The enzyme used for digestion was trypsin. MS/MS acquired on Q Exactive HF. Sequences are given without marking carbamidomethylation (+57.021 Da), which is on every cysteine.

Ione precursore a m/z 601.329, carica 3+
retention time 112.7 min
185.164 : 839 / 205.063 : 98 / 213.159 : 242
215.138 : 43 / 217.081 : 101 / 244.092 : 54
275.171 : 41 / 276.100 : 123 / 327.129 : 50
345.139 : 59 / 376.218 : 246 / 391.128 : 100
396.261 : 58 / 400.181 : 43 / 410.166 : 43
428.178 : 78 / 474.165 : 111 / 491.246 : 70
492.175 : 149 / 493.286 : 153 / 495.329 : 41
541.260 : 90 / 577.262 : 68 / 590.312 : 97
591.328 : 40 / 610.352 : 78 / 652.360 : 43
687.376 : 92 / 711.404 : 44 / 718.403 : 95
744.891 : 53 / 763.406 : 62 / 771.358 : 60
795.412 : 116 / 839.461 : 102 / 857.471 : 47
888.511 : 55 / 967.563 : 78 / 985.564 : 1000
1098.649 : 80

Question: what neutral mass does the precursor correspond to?
1800.965 Da [(m/z − 1.00728) × 3].

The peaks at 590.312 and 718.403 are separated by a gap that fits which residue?
A residue mass of 128.095, that of lysine (K), matches the observed gap of 128.091.

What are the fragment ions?
985.564 [y10], 185.164 [a2], 376.218 [y4], 213.159 [b2], 493.286 [y10(2+)], 276.100 [int(AGM[Oxidation])], 795.412 [y16(2+)], 217.081 [int(TD)], 391.128 [int(DAGM[Oxidation])], 205.063 [int(GM[Oxidation])], 590.312 [y6], 718.403 [y7], 687.376 [y14(2+)], 1098.649 [y11], 610.352 [int(PGIKVD)], 491.246 [y5], 345.139 [int(TDAG)], 396.261 [int(PGIK)], 888.511 [y9], 244.092 [int(DAG)], 744.891 [y15(2+)], 215.138 [int(IT)], 275.171 [y3], 495.329 [int(PGIKV)]

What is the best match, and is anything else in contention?
VITDAGM[Oxidation]IPGIKVDTGAK - 99%

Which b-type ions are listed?
b2.

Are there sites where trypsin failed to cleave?
1 missed, following K12.

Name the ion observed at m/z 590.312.
Peak m/z 590.312 -> y6: the last 6 residues (VDTGAK), charge 1+.

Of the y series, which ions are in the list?
y3, y4, y5, y6, y7, y9, y10, y11, y14, y15 and y16.